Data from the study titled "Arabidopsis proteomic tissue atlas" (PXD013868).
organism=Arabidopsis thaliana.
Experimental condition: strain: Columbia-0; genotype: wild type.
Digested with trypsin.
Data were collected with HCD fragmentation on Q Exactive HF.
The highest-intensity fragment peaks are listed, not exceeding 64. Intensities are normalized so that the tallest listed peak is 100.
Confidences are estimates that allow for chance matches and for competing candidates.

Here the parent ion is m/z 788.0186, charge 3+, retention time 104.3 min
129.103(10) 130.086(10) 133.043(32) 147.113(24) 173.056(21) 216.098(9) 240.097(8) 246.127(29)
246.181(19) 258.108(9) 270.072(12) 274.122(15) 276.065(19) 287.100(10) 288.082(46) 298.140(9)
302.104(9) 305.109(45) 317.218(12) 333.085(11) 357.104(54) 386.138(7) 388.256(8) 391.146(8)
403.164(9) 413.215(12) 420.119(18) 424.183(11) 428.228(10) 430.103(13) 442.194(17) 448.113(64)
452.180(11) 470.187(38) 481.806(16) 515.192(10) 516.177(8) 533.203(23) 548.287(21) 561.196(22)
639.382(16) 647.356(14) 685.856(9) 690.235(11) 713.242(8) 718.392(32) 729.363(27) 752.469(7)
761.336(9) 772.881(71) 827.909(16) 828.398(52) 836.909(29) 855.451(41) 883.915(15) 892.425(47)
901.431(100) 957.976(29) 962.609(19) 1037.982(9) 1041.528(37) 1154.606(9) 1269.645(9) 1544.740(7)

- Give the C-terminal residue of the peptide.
  K = lysine.

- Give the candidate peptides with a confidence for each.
  DGDC[Carbamidomethyl]IEQSSTDIWHAVC[Carbamidomethyl]AAVK (very strong, 99%)

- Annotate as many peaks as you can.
  y(16)²⁺ 901.431, y(14)²⁺ 772.881, b(4) 448.113, y(15)-NH3²⁺ 828.398, y(16)-H2O²⁺ 892.425, b(3) 288.082, y(8) 855.451, y(9) 1041.528, imm(C(cam)) 133.043, y(7) 718.392, internal-C[Carbamidomethyl]I-CO 246.127, y(15)²⁺ 836.909, y(17)²⁺ 957.976, y(13)²⁺ 729.363, y(1) 147.113, a(5) 533.203, b(5) 561.196, y(5) 548.287, b(2) 173.056, y(2) 246.181, internal-DC[Carbamidomethyl] 276.065, a(4) 420.119, y(15)-H2O²⁺ 827.909, internal-C[Carbamidomethyl]I 274.122, y(6) 647.356, b(4)-H2O 430.103, y(3) 317.218, b(3)-H2O 270.072, b(6) 690.235, internal-GDC[Carbamidomethyl] 333.085, y(8)²⁺ 428.228, y(1)-H2O 129.103, y(1)-NH3 130.086, internal-EQ 258.108, y(18)²⁺ 1037.982, internal-QS 216.098, y(10) 1154.606, y(11) 1269.645, internal-C[Carbamidomethyl]IE 403.164, y(4) 388.256, internal-SSTD 391.146, internal-EQ-H2O 240.097, y(14) 1544.740

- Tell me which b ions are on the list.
  b2, b3, b4, b5 and b6.

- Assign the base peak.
  m/z 901.431 is assigned as y(16)²⁺, that is, the last 16 residues (EQSSTDIWHAVCAAVK), charge 2+.